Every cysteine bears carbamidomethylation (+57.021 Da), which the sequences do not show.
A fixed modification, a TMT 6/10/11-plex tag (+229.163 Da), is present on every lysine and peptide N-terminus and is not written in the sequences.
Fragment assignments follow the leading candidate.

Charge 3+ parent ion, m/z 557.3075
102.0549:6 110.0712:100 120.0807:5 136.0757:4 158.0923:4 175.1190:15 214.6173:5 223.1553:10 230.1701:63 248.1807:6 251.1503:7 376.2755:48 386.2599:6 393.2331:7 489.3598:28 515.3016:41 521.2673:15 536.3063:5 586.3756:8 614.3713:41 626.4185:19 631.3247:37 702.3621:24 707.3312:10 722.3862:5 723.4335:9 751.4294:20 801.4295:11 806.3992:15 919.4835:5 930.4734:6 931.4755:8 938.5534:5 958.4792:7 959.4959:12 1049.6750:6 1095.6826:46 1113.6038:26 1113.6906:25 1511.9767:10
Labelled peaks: 175.1190 y1 +R | 521.2673 y5 | 707.3312 y7 +AD | 806.3992 y8 +V | 919.4835 y9 +I | 386.2599 b2 +GV | 515.3016 b3 +E | 614.3713 b4 +V | 751.4294 b5 +H | 158.0923 y1-17 | 586.3756 a4 | 723.4335 a5 | 102.0549 imm E | 110.0712 imm H | 230.1701 intact tag
Proposed sequence: GVEVHIVADATSSR
Confidence in the match: 0.99
Modified residues: only the fixed ones
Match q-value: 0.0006
Protein: Isochorismatase domain-containing protein 1 (ISOC1, Q96CN7)
Location: 227-240
Observed mass: 1668.901 Da
Order taken from the database: G1-V2, A8-D9, A10-S13

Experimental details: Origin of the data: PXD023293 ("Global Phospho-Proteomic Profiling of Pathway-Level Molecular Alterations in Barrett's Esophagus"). Origin (species): Homo sapiens. The protein sample was treated with trypsin for digestion. These spectra were measured on Q Exactive HF-X. Processing: isotope clusters collapsed and converted to charge 1; other peaks left as measured.